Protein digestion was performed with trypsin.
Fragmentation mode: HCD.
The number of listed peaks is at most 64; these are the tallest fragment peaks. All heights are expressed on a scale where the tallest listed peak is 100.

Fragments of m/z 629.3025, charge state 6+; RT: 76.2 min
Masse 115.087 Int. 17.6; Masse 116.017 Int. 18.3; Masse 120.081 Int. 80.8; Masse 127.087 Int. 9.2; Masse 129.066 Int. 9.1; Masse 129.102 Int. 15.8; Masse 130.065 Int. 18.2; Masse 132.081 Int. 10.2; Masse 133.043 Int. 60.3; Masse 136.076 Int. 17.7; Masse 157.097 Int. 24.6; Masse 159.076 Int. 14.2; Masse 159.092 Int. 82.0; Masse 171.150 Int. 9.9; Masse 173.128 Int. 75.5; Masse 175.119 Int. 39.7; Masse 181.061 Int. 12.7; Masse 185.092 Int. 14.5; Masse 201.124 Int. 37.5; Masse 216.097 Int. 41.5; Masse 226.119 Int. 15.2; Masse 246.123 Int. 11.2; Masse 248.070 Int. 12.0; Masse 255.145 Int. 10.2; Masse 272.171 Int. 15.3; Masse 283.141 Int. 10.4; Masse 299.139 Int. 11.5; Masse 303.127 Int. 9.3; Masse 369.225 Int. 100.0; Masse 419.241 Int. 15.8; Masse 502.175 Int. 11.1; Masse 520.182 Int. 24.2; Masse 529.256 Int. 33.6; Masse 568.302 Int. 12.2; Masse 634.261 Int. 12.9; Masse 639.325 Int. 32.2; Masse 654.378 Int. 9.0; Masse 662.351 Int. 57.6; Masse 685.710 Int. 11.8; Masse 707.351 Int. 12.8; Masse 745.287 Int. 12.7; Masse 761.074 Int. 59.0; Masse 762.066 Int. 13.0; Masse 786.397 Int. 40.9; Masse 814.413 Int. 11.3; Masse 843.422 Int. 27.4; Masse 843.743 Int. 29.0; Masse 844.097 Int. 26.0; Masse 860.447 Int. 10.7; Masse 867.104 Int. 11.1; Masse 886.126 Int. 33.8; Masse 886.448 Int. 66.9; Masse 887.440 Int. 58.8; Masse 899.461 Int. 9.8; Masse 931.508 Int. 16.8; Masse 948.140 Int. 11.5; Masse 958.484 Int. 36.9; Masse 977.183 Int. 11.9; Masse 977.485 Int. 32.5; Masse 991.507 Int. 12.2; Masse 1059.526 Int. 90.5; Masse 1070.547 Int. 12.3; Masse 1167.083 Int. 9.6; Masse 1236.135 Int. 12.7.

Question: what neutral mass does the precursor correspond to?
The value is 3769.771 Da, the product of (m/z − 1.00728) and 6.

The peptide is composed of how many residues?
Its length is 33 residues.

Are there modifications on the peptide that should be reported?
Yes. Modification entry: carbamidomethylation on C4, carbamidomethylation on C14 and carbamidomethylation on C30.

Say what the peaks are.
F immonium at 120.08, int(GA) at 129.07, C(cam) immonium at 133.04, int(PS-CO) at 157.10, int(AS) at 159.08, W immonium at 159.09, y1 at 175.12, int(PS) at 185.09, b2 at 216.10, int(PQ) at 226.12, int(SC[+57.0215]) at 248.07, y2-NH3 at 255.15, y2 at 272.17, int(GPQ) at 283.14, b3 at 303.13, y3 at 369.23, b5-H2O at 502.18, b5 at 520.18, y4 at 529.26, y11++ at 662.35, y17+++ at 685.71, b7 at 745.29, y19+++ at 761.07, y20+++ at 814.41, y21+++ at 843.42, y22+++ at 867.10, y23+++ at 886.13, y24+++ at 948.14, y9 at 1070.55

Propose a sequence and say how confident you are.
1. SQSC[+57.0215]GPQPSWGASC[+57.0215]PELRPHVEPRPLPSFC[+57.0215]PPR, probability 0.99

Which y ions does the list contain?
y1, y2, y3, y4, y9, y11, y17, y19, y20, y21, y22, y23 and y24.

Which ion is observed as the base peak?
m/z 369.225: y3, the last 3 residues (PPR), charge 1+.

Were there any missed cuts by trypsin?
Missed cleavages: none.

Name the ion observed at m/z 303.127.
The ion observed at m/z 303.127 is b3. It represents the first 3 residues (SQS), charge 1+.